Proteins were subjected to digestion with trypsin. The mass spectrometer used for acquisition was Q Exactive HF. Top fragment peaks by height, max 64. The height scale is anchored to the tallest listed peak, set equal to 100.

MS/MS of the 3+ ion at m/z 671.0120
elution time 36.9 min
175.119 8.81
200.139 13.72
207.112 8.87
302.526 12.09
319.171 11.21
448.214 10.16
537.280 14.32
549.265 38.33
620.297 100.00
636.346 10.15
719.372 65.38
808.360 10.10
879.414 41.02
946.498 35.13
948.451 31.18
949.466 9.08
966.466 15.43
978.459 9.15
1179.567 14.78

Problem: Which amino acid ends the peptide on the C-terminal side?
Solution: The residue is arginine (R).

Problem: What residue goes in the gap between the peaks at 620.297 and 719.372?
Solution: The residue mass of valine (V) is 99.068, which matches the gap of 99.075.

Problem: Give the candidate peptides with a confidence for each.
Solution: VASHAAVNESVNLVATESGR
Confidence: high, 99%

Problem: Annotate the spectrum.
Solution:
y6	620.297
y7	719.372
b9	879.414
y5	549.265
y9	946.498
b10-H2O	948.451
b10	966.466
b12	1179.567
b6	537.280
y3	319.171
y4	448.214
b7	636.346
y1	175.119

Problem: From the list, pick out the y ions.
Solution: y1, y3, y4, y5, y6, y7 and y9.

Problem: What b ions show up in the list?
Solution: b6, b7, b9, b10 and b12.

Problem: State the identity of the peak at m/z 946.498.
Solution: Ion y9 is the peak at m/z 946.498: the last 9 residues (NLVATESGR), charge 1+.